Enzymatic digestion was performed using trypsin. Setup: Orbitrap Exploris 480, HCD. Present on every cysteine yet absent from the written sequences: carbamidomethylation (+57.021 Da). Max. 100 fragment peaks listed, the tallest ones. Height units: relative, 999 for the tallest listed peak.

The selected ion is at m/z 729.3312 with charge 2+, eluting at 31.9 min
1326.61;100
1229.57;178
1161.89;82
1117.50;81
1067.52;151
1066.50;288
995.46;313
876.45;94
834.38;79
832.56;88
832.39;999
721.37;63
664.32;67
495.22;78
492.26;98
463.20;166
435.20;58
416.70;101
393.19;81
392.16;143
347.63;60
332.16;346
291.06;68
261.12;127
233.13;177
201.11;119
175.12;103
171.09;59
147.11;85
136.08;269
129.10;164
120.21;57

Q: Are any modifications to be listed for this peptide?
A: Negative.

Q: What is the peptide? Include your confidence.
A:
* MPYAYPQDVSMR, 0.99

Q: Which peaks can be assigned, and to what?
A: y1 (175.12) | y3 (393.19) | y4 (492.26) | y7 (832.39) | y7^2+ (416.70) | y8 (995.46) | y9 (1066.50) | y10 (1229.57) | y11 (1326.61) | b3 (392.16) | b4 (463.20) | a2 (201.11) | int PY-CO (233.13) | int PY (261.12) | int PYA (332.16) | int PYAY (495.22) | imm Y (136.08)

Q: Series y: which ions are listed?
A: y1, y3, y4, y7, y8, y9, y10 and y11.

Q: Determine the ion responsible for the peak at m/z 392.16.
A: The peak at m/z 392.16 comes from b3, that is, the first 3 residues (MPY), charge 1+.

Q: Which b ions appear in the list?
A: b3 and b4.